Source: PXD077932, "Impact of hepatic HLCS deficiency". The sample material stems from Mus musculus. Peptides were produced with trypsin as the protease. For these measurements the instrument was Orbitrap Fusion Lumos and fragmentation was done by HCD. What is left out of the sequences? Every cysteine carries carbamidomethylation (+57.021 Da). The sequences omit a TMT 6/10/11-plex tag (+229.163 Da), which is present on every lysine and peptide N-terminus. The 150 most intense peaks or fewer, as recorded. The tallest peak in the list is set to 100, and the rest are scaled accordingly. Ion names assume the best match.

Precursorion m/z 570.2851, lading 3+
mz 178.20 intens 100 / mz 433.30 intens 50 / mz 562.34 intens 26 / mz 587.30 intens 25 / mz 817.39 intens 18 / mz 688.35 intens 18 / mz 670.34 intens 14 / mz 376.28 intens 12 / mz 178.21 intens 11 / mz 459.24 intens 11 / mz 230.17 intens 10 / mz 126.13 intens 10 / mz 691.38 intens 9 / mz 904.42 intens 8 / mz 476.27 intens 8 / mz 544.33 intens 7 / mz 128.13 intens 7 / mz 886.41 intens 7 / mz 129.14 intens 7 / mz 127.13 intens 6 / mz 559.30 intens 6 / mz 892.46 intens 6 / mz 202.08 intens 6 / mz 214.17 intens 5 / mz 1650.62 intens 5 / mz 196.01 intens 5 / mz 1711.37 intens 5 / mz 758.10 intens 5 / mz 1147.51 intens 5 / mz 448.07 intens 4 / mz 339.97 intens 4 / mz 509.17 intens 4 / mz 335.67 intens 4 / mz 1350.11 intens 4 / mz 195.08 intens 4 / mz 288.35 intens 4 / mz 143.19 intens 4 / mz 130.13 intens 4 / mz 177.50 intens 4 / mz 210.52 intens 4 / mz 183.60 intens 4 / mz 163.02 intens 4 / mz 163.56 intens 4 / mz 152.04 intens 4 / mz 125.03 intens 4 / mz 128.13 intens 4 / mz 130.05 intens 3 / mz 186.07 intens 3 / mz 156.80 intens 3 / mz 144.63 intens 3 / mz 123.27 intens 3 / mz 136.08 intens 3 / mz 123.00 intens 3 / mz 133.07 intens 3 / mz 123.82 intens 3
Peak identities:
mz,ion
126.13,reporter
127.13,reporter
128.13,reporter
128.13,reporter
129.14,reporter
130.13,reporter
202.08,int SN
230.17,intact tag
376.28,y1
433.30,y2
459.24,b3
544.33,y3-H2O
559.30,a4
562.34,y3
587.30,b4
670.34,b5-H2O
688.35,b5
691.38,y4
817.39,b6
886.41,b7-H2O
892.46,y6
904.42,b7
1147.51,b9
Peptide: DGGQTESNEEGK - high
Mods: only the fixed ones
Monoisotopic mass: 1707.8317 Da
Matched intensity: 54%
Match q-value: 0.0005
Neutral mass: 1707.833 Da
Residues whose order the peaks leave open: D1-G3